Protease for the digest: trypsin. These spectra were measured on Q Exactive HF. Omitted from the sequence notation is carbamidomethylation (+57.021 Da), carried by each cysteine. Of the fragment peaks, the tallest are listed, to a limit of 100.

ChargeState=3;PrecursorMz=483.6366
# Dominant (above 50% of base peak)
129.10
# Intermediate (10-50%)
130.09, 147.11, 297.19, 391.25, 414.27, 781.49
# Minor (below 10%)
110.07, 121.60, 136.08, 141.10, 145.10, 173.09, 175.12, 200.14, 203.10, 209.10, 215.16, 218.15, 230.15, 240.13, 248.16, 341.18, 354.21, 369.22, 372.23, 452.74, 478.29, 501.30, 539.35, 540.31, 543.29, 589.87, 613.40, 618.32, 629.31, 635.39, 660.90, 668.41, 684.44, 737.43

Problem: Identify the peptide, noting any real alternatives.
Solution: KAATPAKPAAKPVAK
Conf.: 99%

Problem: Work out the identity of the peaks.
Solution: y1-H2O at 129.10, y1-NH3 at 130.09, int. AT-CO at 145.10, y1 at 147.11, int. AT at 173.09, b2 at 200.14, y2 at 218.15, int. PAA at 240.13, int. PAK at 297.19, int. AATP at 341.18, b4-H2O at 354.21, b4 at 372.23, y8++ at 391.25, y4 at 414.27, y11++ at 539.35, b6 at 540.31, y12++ at 589.87, y6 at 613.40, y14++ at 660.90, b7 at 668.41, y7 at 684.44, y8 at 781.49

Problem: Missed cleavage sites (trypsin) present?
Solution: The sequence shows 1: after K1.

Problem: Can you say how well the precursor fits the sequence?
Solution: Computed m/z 483.6364, giving +0.3 ppm error.

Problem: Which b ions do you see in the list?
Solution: b2, b4, b6 and b7.